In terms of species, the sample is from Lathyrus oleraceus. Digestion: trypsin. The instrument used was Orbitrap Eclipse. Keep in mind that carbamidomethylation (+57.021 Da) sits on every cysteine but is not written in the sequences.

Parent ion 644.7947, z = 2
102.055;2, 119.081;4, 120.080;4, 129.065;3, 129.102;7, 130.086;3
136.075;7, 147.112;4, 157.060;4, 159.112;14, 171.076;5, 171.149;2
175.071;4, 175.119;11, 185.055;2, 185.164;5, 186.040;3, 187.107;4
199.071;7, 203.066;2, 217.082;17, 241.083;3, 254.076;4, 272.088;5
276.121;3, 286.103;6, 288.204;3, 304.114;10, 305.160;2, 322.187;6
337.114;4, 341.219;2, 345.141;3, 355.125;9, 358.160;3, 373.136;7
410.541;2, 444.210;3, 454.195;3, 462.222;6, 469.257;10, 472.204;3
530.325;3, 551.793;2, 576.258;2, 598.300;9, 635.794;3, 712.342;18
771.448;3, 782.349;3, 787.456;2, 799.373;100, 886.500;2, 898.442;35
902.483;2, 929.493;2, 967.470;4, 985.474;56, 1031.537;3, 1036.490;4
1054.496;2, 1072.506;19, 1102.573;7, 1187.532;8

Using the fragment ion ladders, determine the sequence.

Precursor at m/z 644.7947 and 2+, hence neutral mass 1287.575 Da.

The y series is read from the C-terminus and starts from water plus a proton (19.018):
y1 175.119: +156.101 = R
y2 322.187: +147.068 = F
y3 469.257: +147.070 = F
y4 598.300: +129.043 = E
y5 712.342: +114.042 = N
y6 799.373: +87.031 = S
y7 898.442: +99.069 = V
y8 985.474: +87.032 = S
y9 1072.506: +87.032 = S
y10 1187.532: +115.026 = tentatively D
Subtracting the last y ion from MH+: 101.05 = T

b ions, from the N-terminus, starting at a proton (1.007):
b2 217.082: +216.075 = possibly D + T, or E + S
b3 304.114: +87.032 = S

Putting the steps together: T<115.026>SSVSNEFFR. This is not a full sequence.

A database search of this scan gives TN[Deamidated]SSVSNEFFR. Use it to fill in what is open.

N[Deamidated] accounts for the 115.026 gap (calc. 115.027).
The whole peptide comes to 1287.573 Da, against 1287.575 measured.

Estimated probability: 99%
Marked peaks: [(799.373, "y6"), (985.474, "y8"), (898.442, "y7"), (1072.506, "y9"), (712.342, "y5"), (217.082, "b2"), (159.112, "internal-SV-CO"), (175.119, "y1"), (469.257, "y3"), (304.114, "b3"), (598.300, "y4"), (1187.532, "y10"), (373.136, "b4-H2O"), (199.071, "b2-H2O"), (286.103, "b3-H2O"), (322.187, "y2"), (175.071, "internal-SS"), (157.060, "internal-SS-H2O"), (967.470, "y8-H2O"), (120.080, "immonium F"), (187.107, "internal-SV"), (472.204, "b5-H2O"), (276.121, "a3"), (635.794, "precursor-H2O 2+"), (782.349, "y6-NH3"), (185.055, "internal-N[Deamidated]S-H2O"), (203.066, "internal-N[Deamidated]S"), (1054.496, "y9-H2O"), (102.055, "immonium E"), (305.160, "y2-NH3")]